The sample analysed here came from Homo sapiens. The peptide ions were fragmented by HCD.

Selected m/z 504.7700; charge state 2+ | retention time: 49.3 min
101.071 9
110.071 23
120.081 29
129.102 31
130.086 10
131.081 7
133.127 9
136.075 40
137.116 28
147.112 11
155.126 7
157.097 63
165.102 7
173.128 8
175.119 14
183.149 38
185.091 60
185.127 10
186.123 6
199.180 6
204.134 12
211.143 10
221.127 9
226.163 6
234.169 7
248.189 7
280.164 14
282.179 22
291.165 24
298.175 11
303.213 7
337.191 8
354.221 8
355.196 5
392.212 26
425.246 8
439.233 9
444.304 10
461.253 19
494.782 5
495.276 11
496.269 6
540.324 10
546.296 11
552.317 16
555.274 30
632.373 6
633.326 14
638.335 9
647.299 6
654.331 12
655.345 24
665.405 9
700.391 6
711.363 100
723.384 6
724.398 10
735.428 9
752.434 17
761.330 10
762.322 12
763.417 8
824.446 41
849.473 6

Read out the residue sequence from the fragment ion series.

Precursor neutral mass is 1007.525 Da (m/z 504.7700, charge state 2+).

y ions, from the C-terminus, starting at water plus a proton (19.018):
y1 147.112: +128.094 = K
y2 204.134: +57.022 = G
y3 291.165: +87.031 = S
y4 392.212: +101.047 = T
y5 555.274: +163.062 = Y
y? 711.363: +156.089 = a gap (could be R, or G + V, in either order)
y? 824.446: +113.083 = L/I
From the end of the y ladder to the whole peptide (MH+): 184.09 = a gap (could be P + S, in either order)

Reading from the N-terminal end, the b series starts at a proton (1.007):
b2 185.091: +184.084 = a gap (could be P + S, in either order)
b3 298.175: +113.084 = L/I
b4 355.196: +57.021 = G

Across the two ladders, b 355.196 to the complement of y 555.274: 99.07 = V

Combined: <gap 184.084>LGVYTSGK. These steps give only the mass of each gap. Leu and Ile weigh the same, so both are written L.

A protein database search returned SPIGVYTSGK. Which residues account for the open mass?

The gap of 184.084 is SP, calculated 184.085.
Peptide mass: 1007.529 Da (calculated).

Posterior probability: 0.99
Labelled peaks:
m/z 711.363: y7
m/z 157.097: a2
m/z 185.091: b2
m/z 824.446: y8
m/z 136.075: imm(Y)
m/z 183.149: int. PI-CO
m/z 129.102: y1-H2O
m/z 555.274: y5
m/z 392.212: y4
m/z 291.165: y3
m/z 461.253: y9^2+
m/z 280.164: b3-H2O
m/z 204.134: y2
m/z 147.112: y1
m/z 298.175: b3
m/z 211.143: int. PI
m/z 130.086: y1-NH3
m/z 186.123: y2-H2O
m/z 355.196: b4